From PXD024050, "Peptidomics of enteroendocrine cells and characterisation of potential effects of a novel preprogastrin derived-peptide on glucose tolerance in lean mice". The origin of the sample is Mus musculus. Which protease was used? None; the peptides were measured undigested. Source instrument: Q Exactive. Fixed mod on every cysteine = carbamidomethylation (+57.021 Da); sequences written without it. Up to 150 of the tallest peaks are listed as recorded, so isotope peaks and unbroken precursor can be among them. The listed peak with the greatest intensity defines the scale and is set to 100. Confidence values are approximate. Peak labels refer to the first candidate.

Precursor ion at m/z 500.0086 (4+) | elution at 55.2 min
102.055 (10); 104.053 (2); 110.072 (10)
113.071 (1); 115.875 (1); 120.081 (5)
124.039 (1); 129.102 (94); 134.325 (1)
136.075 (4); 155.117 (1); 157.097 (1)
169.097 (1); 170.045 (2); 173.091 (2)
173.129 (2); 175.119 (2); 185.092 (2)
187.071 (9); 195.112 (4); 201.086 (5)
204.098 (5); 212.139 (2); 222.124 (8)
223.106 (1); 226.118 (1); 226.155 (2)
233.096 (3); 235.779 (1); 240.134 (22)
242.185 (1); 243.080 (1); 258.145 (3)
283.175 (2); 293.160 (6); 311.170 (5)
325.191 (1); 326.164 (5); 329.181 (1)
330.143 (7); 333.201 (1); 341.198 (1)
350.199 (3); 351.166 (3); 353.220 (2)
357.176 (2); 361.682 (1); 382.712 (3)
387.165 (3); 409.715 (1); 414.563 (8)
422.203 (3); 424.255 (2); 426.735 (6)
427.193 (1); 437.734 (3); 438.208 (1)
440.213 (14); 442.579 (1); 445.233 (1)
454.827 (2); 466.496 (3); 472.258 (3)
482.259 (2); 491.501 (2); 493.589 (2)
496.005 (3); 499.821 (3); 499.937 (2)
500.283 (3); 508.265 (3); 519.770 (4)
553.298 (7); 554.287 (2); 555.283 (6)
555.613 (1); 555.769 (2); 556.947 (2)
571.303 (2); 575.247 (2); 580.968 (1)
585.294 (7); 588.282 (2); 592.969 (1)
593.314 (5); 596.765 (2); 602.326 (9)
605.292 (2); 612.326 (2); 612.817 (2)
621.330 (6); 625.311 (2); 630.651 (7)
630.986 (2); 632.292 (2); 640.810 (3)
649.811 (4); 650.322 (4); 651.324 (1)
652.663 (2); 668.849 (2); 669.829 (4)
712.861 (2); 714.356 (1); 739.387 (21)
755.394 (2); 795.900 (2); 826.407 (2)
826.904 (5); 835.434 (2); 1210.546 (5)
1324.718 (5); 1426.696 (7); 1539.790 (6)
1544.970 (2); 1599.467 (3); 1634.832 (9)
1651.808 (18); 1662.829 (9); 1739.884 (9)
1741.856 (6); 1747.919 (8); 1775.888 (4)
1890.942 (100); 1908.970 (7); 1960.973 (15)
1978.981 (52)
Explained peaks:
* 204.098 = y2 +NA
* 602.326 = y5 +REL
* 739.387 = y6 +H
* 426.735 = y7 2+ +I
* 519.770 = y9 2+ +GE
* 585.294 = y10 2+ +M
* 649.811 = y11 2+ +E
* 1426.696 = y12 +K
* 1539.790 = y13 +I
* 556.947 = y14 3+ +E
* 1739.884 = y15 +A
* 258.145 = b2 +EK
* 329.181 = b3 +A
* 571.303 = b5 +EI
* 350.199 = b6 2+ +K
* 187.071 = y2-NH3
* 361.682 = y6-NH3 2+
* 835.434 = y7-NH3
* 482.259 = y8-H2O 2+
* 640.810 = y11-H2O 2+
* 1651.808 = y14-NH3
* 826.407 = y14-NH3 2+
* 240.134 = b2-H2O
* 311.170 = b3-H2O
* 440.213 = b4-H2O
* 553.298 = b5-H2O
* 554.287 = b5-NH3
* 341.198 = b6-H2O 2+
* 1662.829 = b14-H2O
* 1775.888 = b15-H2O
* 1890.942 = b16-NH3
* 102.055 = a1
* 173.091 = AE-CO internal
* 201.086 = AE internal
* 242.185 = IK internal
* 357.176 = ELN internal
* 104.053 = immonium M
* 110.072 = immonium H
Sequence: EKAEIKEMGEIHRELNA (prob. 99%)
Mass error: +0.3 ppm
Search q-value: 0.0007
Neutral mass: 1996.005 Da